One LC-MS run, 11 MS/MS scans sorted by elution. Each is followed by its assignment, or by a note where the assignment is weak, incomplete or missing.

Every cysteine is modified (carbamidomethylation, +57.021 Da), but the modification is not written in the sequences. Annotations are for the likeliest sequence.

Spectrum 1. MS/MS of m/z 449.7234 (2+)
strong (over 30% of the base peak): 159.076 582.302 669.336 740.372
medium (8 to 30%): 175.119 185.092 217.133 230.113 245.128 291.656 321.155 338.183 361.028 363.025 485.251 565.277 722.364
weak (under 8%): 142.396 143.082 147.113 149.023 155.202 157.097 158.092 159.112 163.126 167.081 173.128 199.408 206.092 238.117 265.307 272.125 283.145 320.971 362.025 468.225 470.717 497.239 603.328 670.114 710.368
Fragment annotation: y1+ 175.119; y2+ 338.183; y3+ 485.251; y4+ 582.302; y4++ 291.656; y5+ 669.336; y6+ 740.372; b2+ 159.076; b3+ 230.113; y1-NH3+ 158.092; y2-NH3+ 321.155; y3-NH3+ 468.225; y4-NH3+ 565.277; y4-NH3++ 283.145; y6-H2O+ 722.364; internal AA 143.082; internal SP-CO 157.097; internal SP-H2O 167.081; internal SP 185.092; internal PF-CO 217.133; internal PF 245.128
Possible identities:
- SAASPFYR: 99%
Intensity explained: 86% | Observed mass: 897.432 Da

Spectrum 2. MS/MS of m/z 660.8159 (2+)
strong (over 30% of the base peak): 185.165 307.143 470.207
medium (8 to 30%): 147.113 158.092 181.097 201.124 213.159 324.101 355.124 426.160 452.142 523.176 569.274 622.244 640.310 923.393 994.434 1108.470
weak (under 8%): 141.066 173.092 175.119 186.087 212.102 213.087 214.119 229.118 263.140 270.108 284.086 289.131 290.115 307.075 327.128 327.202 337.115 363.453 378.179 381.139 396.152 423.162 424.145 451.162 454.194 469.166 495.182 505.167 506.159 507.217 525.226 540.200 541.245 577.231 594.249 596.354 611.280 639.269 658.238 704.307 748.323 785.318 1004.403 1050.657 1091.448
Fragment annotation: y1+ 147.113; y2+ 307.143; y3+ 470.207; y4+ 569.274; y5+ 640.310; y8+ 923.393; y9+ 994.434; y10+ 1108.470; b2+ 213.159; b3+ 327.202; y2-H2O+ 289.131; y2-NH3+ 290.115; y10-NH3+ 1091.448; a2+ 185.165; internal NA-CO 158.092; internal NA 186.087; internal VN 214.119; internal VY 263.140; internal N(-nh3)GE 284.086; internal YC 324.101; internal AN(-nh3)GE 355.124
Possible identities:
- LVNAN(-nh3)GEAVYCK: 70%
- something else: 30%
Observed mass: 1319.617 Da

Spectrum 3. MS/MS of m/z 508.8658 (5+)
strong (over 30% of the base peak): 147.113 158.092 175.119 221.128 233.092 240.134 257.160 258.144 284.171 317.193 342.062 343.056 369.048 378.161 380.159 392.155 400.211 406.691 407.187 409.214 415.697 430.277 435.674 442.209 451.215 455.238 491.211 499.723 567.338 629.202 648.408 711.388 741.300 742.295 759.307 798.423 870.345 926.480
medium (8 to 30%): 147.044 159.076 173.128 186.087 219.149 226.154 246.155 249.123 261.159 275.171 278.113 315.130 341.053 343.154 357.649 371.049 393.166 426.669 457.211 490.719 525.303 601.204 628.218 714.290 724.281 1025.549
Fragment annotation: y1+ 175.119; y2+ 246.155; y3+ 317.193; y4+ 430.277; y5+ 567.338; y5++ 284.171; y7+ 711.388; y8+ 798.423; y9+ 926.480; y10+ 1025.549; b2+ 278.113; y1-NH3+ 158.092; internal NAE 315.130; internal PKN(deam)AI 525.303
Possible identities:
- YNAEKPKN(deam)AIHTFVQSGSHLAAR: 75%
- YN(deam)AEKPKNAIHTFVQSGSHLAAR: 10%
- something else: 15%
Observed mass: 2539.293 Da

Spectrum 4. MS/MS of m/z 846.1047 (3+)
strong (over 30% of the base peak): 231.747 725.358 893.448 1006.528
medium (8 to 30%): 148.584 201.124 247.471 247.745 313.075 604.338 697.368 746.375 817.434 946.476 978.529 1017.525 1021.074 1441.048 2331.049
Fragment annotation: y6+ 604.338; y9+ 817.434; y10+ 946.476; y11+ 1017.525; b7+ 725.358; b9+ 893.448; b10+ 1006.528; y2-NH3+ 201.124; a7+ 697.368
Possible identities:
- (fo)-SPRPTSAPAITQGQVAEGGVLDASAK: 35%
- something else: 65%
Observed mass: 2535.292 Da

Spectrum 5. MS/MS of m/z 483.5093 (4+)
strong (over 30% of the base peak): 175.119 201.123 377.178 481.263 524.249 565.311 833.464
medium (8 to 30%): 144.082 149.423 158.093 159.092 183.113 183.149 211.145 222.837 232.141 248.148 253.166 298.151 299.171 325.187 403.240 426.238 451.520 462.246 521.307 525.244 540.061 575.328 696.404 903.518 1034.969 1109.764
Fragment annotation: y1+ 175.119; y3+ 377.178; y4+ 524.249; b6+ 696.404; b7+ 833.464; b8++ 481.263; y1-NH3+ 158.093; b2-NH3+ 253.166; b5-H2O+ 565.311; internal SL-H2O 183.113; internal SL 201.123
Possible identities:
- LRPESLHQVSFLFSDR: 90%
Intensity explained: 61% | Observed mass: 1930.008 Da

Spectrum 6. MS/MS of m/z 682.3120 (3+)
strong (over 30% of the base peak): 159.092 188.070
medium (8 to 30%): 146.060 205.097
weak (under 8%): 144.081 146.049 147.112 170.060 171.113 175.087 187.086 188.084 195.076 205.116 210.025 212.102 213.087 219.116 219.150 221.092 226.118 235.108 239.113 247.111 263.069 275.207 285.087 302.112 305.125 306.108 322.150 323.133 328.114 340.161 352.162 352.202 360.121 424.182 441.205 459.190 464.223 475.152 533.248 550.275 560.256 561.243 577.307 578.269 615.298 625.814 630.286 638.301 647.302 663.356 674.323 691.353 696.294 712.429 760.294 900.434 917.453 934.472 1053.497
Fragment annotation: y1+ 205.097; y2+ 352.162; b2+ 212.102; b3+ 340.161; b4+ 441.205; b5+ 578.269; b6+ 691.353; b8+ 934.472; b11++ 647.302; y1-H2O+ 187.086; b2-NH3+ 195.076; b3-H2O+ 322.150; b3-NH3+ 323.133; b4-NH3+ 424.182; b5-H2O+ 560.256; b5-NH3+ 561.243; b6-NH3+ 674.323; b8-NH3+ 917.453; b11-H2O++ 638.301; a5+ 550.275; a6+ 663.356; internal DPD 328.114; internal PDM(ox) 360.121; internal PDM(ox)V 459.190; internal PQTH 464.223; internal DPDM(ox) 475.152; internal PQTHL 577.307; internal PDM(ox)VWD 760.294; imm. W 159.092
Possible identities:
- NPQTHLKDPDM(ox)VWDFW: 99%
Intensity explained: 39% | Observed mass: 2043.914 Da

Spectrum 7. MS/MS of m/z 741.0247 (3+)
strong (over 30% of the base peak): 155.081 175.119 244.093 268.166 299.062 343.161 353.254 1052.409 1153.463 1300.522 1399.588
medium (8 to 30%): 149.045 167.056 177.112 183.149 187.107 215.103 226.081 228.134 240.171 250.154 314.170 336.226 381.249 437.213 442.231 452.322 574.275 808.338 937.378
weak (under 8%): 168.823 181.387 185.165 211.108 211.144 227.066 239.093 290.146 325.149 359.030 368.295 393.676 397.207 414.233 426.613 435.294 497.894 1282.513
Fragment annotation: y1+ 175.119; y2+ 290.146; y3+ 437.213; y4+ 574.275; y6+ 808.338; y7+ 937.378; y8+ 1052.409; y9+ 1153.463; y10+ 1300.522; y11+ 1399.588; b2+ 155.081; b3+ 268.166; b4+ 381.249; y10-H2O+ 1282.513; b3-H2O+ 250.154; a3+ 240.171; a4+ 353.254; internal PL-CO 183.149; internal DV-CO 187.107; internal PL 211.144; internal DV 215.103; internal VQ 228.134; internal QD 244.093; internal DVV 314.170; internal VQD 343.161; internal VQDV 442.231
Possible identities:
- GPLLVQDVVFTDEM(diox)AHFDR: 90%
Intensity explained: 80% | Observed mass: 2220.052 Da

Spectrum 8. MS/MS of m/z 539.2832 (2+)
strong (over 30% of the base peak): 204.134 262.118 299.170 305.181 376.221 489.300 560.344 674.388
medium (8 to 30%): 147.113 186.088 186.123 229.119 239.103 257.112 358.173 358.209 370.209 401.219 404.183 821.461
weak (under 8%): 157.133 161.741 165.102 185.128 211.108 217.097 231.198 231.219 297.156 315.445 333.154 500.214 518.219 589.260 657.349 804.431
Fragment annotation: y1+ 147.113; y2+ 204.134; y3+ 305.181; y4+ 376.221; y5+ 489.300; y6+ 560.344; y7+ 674.388; y8+ 821.461; b2+ 257.112; b3+ 404.183; b4+ 518.219; b5+ 589.260; y2-H2O+ 186.123; y4-H2O+ 358.209; y7-NH3+ 657.349; y8-NH3+ 804.431; b2-H2O+ 239.103; b4-H2O+ 500.214; a2+ 229.119; internal AI-CO 157.133; internal AI 185.128; internal NA 186.088; internal FN 262.118; internal NAI 299.170; internal FNA 333.154; internal NAIA 370.209
Possible identities:
- (fo)-DLFNAIATGK: 90%
Intensity explained: 90% | Observed mass: 1076.552 Da

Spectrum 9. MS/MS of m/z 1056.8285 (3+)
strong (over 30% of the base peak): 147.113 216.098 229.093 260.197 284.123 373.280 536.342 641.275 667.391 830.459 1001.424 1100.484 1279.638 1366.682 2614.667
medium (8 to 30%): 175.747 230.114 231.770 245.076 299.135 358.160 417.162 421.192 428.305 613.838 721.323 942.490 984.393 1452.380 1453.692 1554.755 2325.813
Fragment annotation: y1+ 147.113; y2+ 260.197; y3+ 373.280; y4+ 536.342; y5+ 667.391; y6+ 830.459; y10+ 1279.638; y11+ 1366.682; y12+ 1453.692; y13+ 1554.755; b4+ 417.162; b9+ 1001.424; b10+ 1100.484; b3-H2O+ 284.123; b6-H2O+ 641.275; b9-NH3+ 984.393; internal SQ 216.098; internal NN 229.093; internal QT 230.114; internal DE 245.076; internal DEL 358.160
Possible identities:
- N(deam)SVDELNNNVEAVSQTSSSSFQYMYLLK: 85%
- something else: 15%
Intensity explained: 77% | Observed mass: 3167.464 Da

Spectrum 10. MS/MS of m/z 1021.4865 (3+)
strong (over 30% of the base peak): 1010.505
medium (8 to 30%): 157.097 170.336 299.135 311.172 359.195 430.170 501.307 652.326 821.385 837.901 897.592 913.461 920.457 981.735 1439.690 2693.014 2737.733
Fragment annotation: y3+ 359.195; y9+ 913.461; y10+ 1010.505; y14+ 1439.690; b3+ 311.172; b7+ 821.385; b8+ 920.457; internal PSN 299.135
Possible identities:
- PVNYFAEVEQIAFDPSNMPPGIEASPDK: 90%
Intensity explained: 64% | Observed mass: 3061.438 Da

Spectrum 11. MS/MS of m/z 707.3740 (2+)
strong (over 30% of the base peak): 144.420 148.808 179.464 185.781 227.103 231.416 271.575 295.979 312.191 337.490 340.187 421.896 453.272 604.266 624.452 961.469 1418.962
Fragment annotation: y5+ 604.266; y8+ 961.469; b2+ 227.103; b3+ 340.187; b4+ 453.272; a3+ 312.191
Possible identities:
- (fo)-TPLLLMLGQEDR: 35%
- T(fo)PLLLMLGQEDR: 5%
- something else: 60%
Observed mass: 1412.733 Da

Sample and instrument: Origin (species): Homo sapiens. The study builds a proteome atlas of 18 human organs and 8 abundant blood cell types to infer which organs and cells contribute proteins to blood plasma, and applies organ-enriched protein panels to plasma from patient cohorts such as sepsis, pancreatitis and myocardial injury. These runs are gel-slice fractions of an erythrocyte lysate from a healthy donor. Proteins were proteolysed with trypsin. Fragment spectra were generated by HCD and measured on Q Exactive.